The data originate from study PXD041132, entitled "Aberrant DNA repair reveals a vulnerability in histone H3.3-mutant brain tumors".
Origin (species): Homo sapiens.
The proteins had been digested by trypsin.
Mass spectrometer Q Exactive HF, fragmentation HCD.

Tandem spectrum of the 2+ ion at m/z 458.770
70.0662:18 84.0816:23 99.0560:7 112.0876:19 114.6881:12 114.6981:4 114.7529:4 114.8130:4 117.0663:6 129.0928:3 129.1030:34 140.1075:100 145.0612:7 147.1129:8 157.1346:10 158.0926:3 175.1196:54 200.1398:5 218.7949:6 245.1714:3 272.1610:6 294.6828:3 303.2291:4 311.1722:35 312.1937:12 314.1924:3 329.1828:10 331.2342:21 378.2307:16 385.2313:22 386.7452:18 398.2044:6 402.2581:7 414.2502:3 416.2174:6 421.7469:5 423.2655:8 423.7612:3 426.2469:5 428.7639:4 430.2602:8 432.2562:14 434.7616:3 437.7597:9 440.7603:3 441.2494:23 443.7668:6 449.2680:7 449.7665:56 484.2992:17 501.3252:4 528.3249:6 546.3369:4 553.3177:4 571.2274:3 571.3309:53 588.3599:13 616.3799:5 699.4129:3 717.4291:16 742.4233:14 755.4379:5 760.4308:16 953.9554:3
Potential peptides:
1. GSK[+56.0262]SVARR - highly likely, 90%
Elemental formula: C37H69N15O12
Calculated mass: 915.5250 Da
Bond coverage: 6 of 7
Organism: Homo sapiens
Neutral mass: 915.525 Da
Order not shown by the fragments: A6-R7
Fragment ions:
70.0662 18 ?
84.0816 23 ?
99.0560 7 ?
112.0876 19 imm R-NH3
114.6881 12 ?
114.6981 4 ?
114.7529 4 ?
114.8130 4 ?
117.0663 6 a_2
129.0928 3 ?
129.1030 34 ?
140.1075 100 ?
145.0612 7 b_2
147.1129 8 ?
157.1346 10 ?
158.0926 3 y_1-NH3
175.1196 54 y_1
200.1398 5 ?
218.7949 6 ?
245.1714 3 ?
272.1610 6 int. SK[+56.0262]
294.6828 3 y_5++
303.2291 4 ?
311.1722 35 b_3-H2O
312.1937 12 ?
314.1924 3 y_2-NH3
329.1828 10 b_3
331.2342 21 ?
378.2307 16 y_6-NH3++
385.2313 22 y_3-NH3
386.7452 18 y_6++
398.2044 6 b_4-H2O
402.2581 7 y_3
414.2502 3 int. SVAR
416.2174 6 b_4
421.7469 5 y_7-NH3++
423.2655 8 ?
423.7612 3 ?
426.2469 5 ?
428.7639 4 ?
430.2602 8 y_7++
432.2562 14 ?
434.7616 3 ?
437.7597 9 ?
440.7603 3 ?
441.2494 23 ?
443.7668 6 ?
449.2680 7 ?
449.7665 56 parent-H2O++
484.2992 17 y_4-NH3
501.3252 4 y_4
528.3249 6 ?
546.3369 4 ?
553.3177 4 ?
571.2274 3 ?
571.3309 53 y_5-NH3
588.3599 13 y_5
616.3799 5 ?
699.4129 3 ?
717.4291 16 ?
742.4233 14 b_7
755.4379 5 ?
760.4308 16 ?
953.9554 3 ?